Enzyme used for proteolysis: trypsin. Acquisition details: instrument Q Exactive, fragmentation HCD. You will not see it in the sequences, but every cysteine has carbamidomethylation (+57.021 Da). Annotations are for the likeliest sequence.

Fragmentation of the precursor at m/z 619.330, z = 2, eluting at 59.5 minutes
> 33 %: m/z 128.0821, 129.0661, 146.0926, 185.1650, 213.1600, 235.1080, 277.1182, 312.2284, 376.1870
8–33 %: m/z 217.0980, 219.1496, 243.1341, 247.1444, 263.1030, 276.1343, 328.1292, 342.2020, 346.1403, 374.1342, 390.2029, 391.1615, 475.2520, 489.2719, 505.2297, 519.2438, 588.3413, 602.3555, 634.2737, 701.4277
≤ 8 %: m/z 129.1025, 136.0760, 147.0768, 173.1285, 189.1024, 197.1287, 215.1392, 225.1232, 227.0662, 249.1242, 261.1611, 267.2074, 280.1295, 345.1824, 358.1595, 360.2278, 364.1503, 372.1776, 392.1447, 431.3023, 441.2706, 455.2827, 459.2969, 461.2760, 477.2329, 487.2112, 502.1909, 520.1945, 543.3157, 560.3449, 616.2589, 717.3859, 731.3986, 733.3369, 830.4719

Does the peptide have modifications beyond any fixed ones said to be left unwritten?
No reportable modification.

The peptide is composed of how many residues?
Number of residues: 10.

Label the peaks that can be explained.
129.0661 y1-H2O; 147.0768 y1; 185.1650 a2; 213.1600 b2; 276.1343 y2-H2O; 277.1182 y2-NH3; 312.2284 b3; 372.1776 internal ELE; 376.1870 internal VFE; 390.2029 internal FEL; 391.1615 y3-NH3; 431.3023 a4; 459.2969 b4; 489.2719 internal VFEL; 519.2438 internal FELE; 560.3449 a5; 588.3413 b5; 701.4277 b6; 830.4719 b7

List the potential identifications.
LVVFELENFQ (0.99)

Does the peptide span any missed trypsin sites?
No missed sites.